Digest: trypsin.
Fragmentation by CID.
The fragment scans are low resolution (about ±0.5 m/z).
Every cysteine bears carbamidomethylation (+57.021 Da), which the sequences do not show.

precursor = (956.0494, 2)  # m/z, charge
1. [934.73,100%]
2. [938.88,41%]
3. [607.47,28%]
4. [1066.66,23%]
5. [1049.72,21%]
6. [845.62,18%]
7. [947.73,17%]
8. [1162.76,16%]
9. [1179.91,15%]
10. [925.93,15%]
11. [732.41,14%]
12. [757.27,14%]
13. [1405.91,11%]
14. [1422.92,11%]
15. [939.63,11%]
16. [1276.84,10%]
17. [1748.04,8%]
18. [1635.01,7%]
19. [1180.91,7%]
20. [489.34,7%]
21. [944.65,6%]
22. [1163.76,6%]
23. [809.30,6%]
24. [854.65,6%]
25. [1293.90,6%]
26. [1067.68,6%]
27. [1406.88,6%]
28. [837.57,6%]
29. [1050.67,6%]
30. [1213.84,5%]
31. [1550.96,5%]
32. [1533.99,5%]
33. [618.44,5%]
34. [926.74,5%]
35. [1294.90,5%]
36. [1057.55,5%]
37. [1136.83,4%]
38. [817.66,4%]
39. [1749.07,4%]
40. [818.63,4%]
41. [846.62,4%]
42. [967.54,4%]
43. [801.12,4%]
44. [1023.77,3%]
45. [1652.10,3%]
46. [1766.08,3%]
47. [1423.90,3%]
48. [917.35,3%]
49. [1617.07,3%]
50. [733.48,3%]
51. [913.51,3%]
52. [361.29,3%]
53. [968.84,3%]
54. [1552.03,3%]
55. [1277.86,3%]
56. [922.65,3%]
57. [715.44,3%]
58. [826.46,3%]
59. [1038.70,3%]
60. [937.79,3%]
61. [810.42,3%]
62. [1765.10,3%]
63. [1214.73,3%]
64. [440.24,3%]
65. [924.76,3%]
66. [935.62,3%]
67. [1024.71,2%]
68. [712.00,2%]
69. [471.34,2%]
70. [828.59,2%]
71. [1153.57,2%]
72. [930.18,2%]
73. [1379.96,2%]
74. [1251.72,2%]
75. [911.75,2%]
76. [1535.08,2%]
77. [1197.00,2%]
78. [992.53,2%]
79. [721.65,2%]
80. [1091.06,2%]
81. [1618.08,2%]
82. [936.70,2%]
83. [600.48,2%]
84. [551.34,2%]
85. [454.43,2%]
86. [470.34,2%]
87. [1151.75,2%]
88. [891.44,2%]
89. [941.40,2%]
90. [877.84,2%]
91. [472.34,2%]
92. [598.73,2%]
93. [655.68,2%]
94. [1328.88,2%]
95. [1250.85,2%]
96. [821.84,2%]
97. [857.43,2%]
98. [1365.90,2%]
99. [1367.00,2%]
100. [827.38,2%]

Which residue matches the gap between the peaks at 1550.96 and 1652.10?
Here the gap is 101.14, a match for threonine (T) with its residue mass of 101.05.

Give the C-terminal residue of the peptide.
Lysine, i.e. K.

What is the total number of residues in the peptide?
16 residues.

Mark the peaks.
y3 361.29, b4 470.34, y4-H2O 471.34, y4 489.34, y5-H2O 600.48, y10++ 607.47, y5 618.44, y6-NH3 715.44, y12++ 721.65, y6 732.41, y6 isotope 733.48, y13++ 757.27, y7-NH3 828.59, b7-NH3 837.57, y7 845.62, y7 isotope 846.62, b7 854.65, a8 939.63, y8 944.65, b8 967.54, a9 1038.70, b9-NH3 1049.72, b9-NH3 isotope 1050.67, b9 1066.66, b9 isotope 1067.68, b10-NH3 1162.76, b10-NH3 isotope 1163.76, b10 1179.91, b10 isotope 1180.91, y10 1213.84, y10 isotope 1214.73, b11-NH3 1276.84, b11-NH3 isotope 1277.86, b11 1293.90, b11 isotope 1294.90, b12-NH3 1405.91, b12-NH3 isotope 1406.88, b12 1422.92, b13-NH3 1533.99, b13-NH3 isotope 1535.08, b13 1550.96, b13 isotope 1552.03, b14-NH3 1635.01, b14 1652.10, b15-NH3 1748.04, b15-NH3 isotope 1749.07, b15 1765.10, b15 isotope 1766.08

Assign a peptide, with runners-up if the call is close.
[Carbamyl]-LIEALDRIVLNEQTLK
Probability correct: 90%

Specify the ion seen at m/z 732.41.
Ion: y6. m/z: 732.41. Corresponds to the last 6 residues (NEQTLK), charge 1+.